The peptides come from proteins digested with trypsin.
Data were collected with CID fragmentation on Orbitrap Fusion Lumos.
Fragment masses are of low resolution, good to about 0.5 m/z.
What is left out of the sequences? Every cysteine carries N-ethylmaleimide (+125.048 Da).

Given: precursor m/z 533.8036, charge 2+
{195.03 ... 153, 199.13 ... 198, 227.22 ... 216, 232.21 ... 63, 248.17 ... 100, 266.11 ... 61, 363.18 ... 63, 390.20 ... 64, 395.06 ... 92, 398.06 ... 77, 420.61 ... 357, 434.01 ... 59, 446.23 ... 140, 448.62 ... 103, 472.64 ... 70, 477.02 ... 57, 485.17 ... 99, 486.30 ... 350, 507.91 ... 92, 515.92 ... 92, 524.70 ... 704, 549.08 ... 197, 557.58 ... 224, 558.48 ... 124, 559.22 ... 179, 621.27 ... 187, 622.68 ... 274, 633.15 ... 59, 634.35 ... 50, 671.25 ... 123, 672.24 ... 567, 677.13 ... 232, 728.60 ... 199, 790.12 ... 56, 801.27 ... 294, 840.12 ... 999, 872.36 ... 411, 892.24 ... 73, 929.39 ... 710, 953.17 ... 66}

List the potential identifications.
HGAELLSIAR [very high]

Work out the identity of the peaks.
y4: 446.23
y5: 559.22
y6: 672.24
y7: 801.27
y8: 872.36
y9: 929.39
b2: 195.03
b3: 266.11
b4: 395.06
b5: 507.91
b6: 621.27
b9: 892.24
b3-18: 248.17
p-18^2: 524.70